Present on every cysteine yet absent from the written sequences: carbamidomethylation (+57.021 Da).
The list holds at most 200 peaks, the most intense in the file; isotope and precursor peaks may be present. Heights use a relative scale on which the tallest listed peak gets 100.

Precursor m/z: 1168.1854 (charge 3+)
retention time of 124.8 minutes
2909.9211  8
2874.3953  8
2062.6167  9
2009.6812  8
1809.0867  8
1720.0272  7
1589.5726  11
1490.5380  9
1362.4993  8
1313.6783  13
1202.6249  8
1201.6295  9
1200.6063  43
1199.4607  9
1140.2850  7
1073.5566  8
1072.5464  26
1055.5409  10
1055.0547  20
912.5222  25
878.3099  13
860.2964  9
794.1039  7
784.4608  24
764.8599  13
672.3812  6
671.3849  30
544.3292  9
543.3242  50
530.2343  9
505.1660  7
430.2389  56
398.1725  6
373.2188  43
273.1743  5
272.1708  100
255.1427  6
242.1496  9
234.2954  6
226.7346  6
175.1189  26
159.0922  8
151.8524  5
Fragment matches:
mz,ion
159.0922,W immonium
175.1189,y1
242.1496,int. LQ
255.1427,y2-NH3
272.1708,y2
273.1743,y2 13C
373.2188,y3
430.2389,y4
530.2343,int. LQCQ
543.3242,y5
544.3292,y5 13C
671.3849,y6
784.4608,y7
860.2964,b8-H2O
878.3099,b8
912.5222,y8
1055.5409,y9-NH3
1072.5464,y9
1073.5566,y9 13C
1200.6063,y10
1313.6783,y11
1490.5380,b13
Candidate: EGWTDSDSPEQEEVGDDAELLQCQLQLGTPR
Est. probability: 0.90
Mods: only the fixed ones | Precursor error: -3.8 ppm | Share of listed intensity explained: 75% | Bonds covered: 13 of 30 | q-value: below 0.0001 | Protein match: Telomeric repeat-binding factor 1 (Terf1, P70371) | Protein positions: 16-46 | Organism: Mus musculus | Neutral mass: 3501.534 Da | Order taken from the database: E1-S8, P9-E13, V14-L20

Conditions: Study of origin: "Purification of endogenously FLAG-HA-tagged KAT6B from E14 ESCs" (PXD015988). The material is from Mus musculus. Sample conditions: strain: E14 embryonic stem cells; material: nuclear extract; genotype: endogenous N-terminal FLAG-HA-tagged Kat6b; treatment: FLAG affinity purification, bait KAT6B; extract: anti-FLAG pull-down eluate, in-gel trypsin digest. Protein cleavage by trypsin. The mass spectrometer used was Orbitrap Fusion Lumos, with HCD as the fragmentation method.